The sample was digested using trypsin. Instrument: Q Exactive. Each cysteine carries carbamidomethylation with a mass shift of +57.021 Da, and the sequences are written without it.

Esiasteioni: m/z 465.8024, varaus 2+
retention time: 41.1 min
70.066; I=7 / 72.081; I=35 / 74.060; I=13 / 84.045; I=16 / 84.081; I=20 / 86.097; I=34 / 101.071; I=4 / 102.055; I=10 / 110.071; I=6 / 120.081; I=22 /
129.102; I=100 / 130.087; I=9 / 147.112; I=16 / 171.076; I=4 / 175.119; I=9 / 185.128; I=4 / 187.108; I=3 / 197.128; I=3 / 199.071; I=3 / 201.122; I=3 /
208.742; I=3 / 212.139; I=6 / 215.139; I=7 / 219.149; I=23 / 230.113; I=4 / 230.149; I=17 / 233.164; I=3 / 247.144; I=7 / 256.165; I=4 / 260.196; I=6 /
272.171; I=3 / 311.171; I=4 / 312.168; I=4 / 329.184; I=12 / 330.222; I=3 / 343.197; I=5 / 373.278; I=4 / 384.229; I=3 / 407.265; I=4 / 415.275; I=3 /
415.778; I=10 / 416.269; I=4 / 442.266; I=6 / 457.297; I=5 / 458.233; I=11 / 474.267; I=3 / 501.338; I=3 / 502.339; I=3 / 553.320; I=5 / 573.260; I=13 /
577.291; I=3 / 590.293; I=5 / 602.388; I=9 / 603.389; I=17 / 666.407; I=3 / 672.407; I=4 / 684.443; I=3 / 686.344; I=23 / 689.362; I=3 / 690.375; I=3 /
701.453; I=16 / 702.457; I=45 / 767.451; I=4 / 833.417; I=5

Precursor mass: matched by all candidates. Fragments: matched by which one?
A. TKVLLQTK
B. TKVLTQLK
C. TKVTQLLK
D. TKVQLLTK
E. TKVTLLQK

C, namely TKVTQLLK.

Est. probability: 99%
Ion assignments: 72.081 V immonium | 74.060 a1 | 84.045 Q-NH3 immonium | 84.081 K-NH3 immonium | 86.097 L/I immonium | 101.071 Q immonium | 129.102 y1-H2O | 130.087 y1-NH3 | 147.112 y1 | 212.139 b2-H2O | 230.149 b2 | 260.196 y2 | 343.197 internal TQL | 373.278 y3 | 415.275 y7^2 | 442.266 internal VTQL | 501.338 y4 | 602.388 y5 | 701.453 y6